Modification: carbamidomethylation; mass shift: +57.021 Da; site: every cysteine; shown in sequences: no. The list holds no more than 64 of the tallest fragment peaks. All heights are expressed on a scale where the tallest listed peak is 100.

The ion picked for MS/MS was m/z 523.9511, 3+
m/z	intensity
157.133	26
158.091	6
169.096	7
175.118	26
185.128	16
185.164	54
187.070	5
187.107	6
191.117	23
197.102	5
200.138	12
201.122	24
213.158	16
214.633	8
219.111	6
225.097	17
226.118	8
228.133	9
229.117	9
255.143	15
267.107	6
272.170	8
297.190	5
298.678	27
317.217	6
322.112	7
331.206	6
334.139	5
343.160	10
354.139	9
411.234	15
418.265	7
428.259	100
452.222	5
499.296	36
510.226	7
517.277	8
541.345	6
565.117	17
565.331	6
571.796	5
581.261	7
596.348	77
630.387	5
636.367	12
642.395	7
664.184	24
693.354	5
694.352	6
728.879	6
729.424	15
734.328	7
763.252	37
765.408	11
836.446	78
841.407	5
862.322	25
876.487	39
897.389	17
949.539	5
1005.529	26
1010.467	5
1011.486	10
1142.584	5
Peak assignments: a2 (157.133); y1-NH3 (158.091); y1 (175.118); b2 (185.128); y4++ (214.633); internal AGV (228.133); y3 (331.206); internal SHE (354.139); y4-NH3 (411.234); y4 (428.259); y5 (541.345); b11++ (571.796); y6 (642.395); y13++ (693.354); b7 (694.352); y14++ (728.879); y7 (729.424); b8 (841.407); y8 (876.487); y9 (1005.529); b10-H2O (1011.486); b11 (1142.584)
Call: IAGVSHEFSTIPGVR
Assignment confidence: 0.99
Theoretical neutral mass: 1568.8311 Da | Share of listed intensity explained: 34% | Observed mass: 1568.831 Da

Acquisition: Proteins were proteolysed with trypsin. The mass spectrometer used for acquisition was Q Exactive.